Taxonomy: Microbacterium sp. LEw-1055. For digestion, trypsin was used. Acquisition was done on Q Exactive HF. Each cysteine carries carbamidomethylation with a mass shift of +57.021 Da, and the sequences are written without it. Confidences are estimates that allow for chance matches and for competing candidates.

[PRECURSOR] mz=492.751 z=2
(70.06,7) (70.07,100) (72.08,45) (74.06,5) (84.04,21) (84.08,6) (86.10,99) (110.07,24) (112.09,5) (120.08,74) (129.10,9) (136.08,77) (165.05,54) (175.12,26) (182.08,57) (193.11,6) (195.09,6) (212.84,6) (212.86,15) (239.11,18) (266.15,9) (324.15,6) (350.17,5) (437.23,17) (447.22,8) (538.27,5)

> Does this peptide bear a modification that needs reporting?
Negative.

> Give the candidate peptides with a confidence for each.
IWHTPPAY
Reliability: 99%

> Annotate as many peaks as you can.
182.08 y1 +Y, 350.17 y3 +PA, 447.22 y4 +P, 437.23 b3 +IWH, 538.27 b4 +T, 239.11 int(HT), 266.15 int(PPA), 324.15 int(WH), 70.07 imm(P), 74.06 imm(T), 86.10 imm(L/I), 110.07 imm(H), 136.08 imm(Y)